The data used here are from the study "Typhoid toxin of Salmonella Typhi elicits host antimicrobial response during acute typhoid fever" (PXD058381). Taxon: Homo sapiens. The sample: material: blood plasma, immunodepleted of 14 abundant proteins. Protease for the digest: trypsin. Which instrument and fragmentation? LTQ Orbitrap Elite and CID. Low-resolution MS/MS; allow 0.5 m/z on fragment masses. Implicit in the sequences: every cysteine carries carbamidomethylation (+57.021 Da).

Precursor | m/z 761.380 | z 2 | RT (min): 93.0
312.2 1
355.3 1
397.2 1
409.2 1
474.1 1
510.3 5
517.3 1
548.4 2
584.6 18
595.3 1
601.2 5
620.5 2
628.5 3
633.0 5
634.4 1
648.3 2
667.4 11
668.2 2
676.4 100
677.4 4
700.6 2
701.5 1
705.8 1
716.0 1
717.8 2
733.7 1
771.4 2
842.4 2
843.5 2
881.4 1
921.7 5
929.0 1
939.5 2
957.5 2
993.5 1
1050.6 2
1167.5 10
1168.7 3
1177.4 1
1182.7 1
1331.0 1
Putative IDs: {"GIPSPLDAAVECHR": "99%"}
Modifications: only the fixed ones
Elemental formula: C64H104N20O21S
Cleavages seen: 6 of 13
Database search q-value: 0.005
Species: Homo sapiens
Order not fixed by the main ion series: G1-I2, P3-S4, P5-D7, A9-V10, C12-R14
Annotation:
m/z 676.4: y12++
m/z 584.6: y10++
m/z 667.4: y12-H2O++
m/z 1167.5: y10
m/z 601.2: y4
m/z 921.7: b10
m/z 1168.7: y10 13C
m/z 842.4: y7
m/z 771.4: y6
m/z 1050.6: b11